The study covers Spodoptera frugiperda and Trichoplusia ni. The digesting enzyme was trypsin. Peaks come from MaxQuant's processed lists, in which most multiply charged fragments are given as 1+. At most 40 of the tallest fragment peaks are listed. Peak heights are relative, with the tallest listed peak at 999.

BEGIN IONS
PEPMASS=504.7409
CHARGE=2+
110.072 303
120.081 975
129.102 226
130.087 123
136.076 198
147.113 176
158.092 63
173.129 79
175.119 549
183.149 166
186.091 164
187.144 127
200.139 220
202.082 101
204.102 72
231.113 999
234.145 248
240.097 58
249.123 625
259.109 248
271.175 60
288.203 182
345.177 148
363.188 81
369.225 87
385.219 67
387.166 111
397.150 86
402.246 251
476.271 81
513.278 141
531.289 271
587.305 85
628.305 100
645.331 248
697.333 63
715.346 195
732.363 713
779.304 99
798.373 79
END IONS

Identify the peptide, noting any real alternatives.
1) EFSNENIR - 99%

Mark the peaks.
120.081,immonium F
732.363,y6
249.123,a2
175.119,y1
531.289,y4
402.246,y3
645.331,y5
259.109,b2-H2O
288.203,y2
513.278,y4-H2O
202.082,int SN
628.305,y5-NH3
385.219,y3-NH3
158.092,y1-NH3
271.175,y2-NH3

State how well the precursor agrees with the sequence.
theoretical_mz=504.7409; error=0.0 ppm.

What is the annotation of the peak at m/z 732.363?
m/z 732.363 is identified as y6, representing the last 6 residues (SNENIR), charge 1+.

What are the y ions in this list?
y1, y2, y3, y4, y5 and y6.

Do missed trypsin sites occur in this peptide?
Zero missed sites.